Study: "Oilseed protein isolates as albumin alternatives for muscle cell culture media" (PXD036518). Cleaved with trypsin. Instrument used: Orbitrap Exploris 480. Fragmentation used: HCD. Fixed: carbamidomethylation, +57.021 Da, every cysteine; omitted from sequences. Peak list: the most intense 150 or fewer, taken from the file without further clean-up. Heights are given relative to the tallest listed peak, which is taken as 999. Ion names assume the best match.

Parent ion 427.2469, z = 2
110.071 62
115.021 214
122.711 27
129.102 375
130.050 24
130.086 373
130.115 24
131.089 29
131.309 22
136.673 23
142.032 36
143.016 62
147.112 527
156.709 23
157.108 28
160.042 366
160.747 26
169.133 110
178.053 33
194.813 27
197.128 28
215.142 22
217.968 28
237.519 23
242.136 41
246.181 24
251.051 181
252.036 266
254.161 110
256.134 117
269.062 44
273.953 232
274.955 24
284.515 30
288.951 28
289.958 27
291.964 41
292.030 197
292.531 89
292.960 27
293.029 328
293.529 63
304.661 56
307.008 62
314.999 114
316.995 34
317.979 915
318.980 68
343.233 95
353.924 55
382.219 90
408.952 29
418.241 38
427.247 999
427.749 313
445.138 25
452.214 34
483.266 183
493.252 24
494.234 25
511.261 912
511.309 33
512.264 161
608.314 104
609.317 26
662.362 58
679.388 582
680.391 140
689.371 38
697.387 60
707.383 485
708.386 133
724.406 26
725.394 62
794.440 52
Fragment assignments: 427.247: prec(2+), 511.261: b4, 679.388: a6, 147.112: y1, 707.383: b6, 129.102: y1-H2O, 130.086: y1-NH3, 427.749: prec(2+)+i, 483.266: a4, 512.264: b4+i, 680.391: a6+i, 708.386: b6+i, 256.134: b4(2+), 254.161: b2, 169.133: internal PV-CO, 608.314: b5, 343.233: y3, 382.219: b3, 697.387: y6, 304.661: b5(2+), 418.241: prec-H2O(2+), 689.371: b6-H2O, 452.214: internal PQEP, 131.089: y1-NH3+i, 197.128: internal PV, 609.317: b5+i, 494.234: b4-NH3, 493.252: b4-H2O, 246.181: y2
Suggested sequence: RPQEPVK
Confidence in the match: 0.99
Elemental formula: C37H64N12O11
Monoisotopic mass: 852.4818 Da
Mass error: -2.9 ppm
Explained intensity: 59%
Residues the ladder does not order: none